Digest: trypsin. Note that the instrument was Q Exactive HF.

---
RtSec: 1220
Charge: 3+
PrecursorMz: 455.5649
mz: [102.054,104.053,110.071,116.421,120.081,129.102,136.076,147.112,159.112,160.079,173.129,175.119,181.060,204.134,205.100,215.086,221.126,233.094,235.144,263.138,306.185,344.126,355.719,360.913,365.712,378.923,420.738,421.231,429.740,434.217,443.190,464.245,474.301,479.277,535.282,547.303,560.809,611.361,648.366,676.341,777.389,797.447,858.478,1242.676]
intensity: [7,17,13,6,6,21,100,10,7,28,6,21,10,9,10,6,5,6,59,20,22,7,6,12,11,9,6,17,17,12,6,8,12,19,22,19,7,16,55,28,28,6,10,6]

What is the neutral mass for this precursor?
Take the m/z, subtract 1.00728, multiply what remains by 3, and you get 1363.673 Da.

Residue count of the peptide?
Its length is 11 residues.

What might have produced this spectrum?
{"EDYVQLRQEGK": "99%"}

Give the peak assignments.
136.076: Imm-Y | 129.102: y1-H2O | 479.277: y8^2+ | 421.231: y7-NH3^2+ | 429.740: y7^2+ | 365.712: y6^2+ | 147.112: y1 | 858.478: y7 | 204.134: y2 | 560.809: y9^2+ | 102.054: a1 | 420.738: y7-H2O^2+

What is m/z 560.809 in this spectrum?
Peak m/z 560.809 -> y9^2+: the last 9 residues (YVQLRQEGK), charge 2+.

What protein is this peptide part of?
Uncharacterized protein (ASPBRDRAFT_200615, A0A1L9U5S6), residues 214 to 224; the same sequence is also encoded elsewhere (other genes: 1).

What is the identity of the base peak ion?
You are looking at Imm-Y at m/z 136.076, which corresponds to the immonium ion of tyrosine.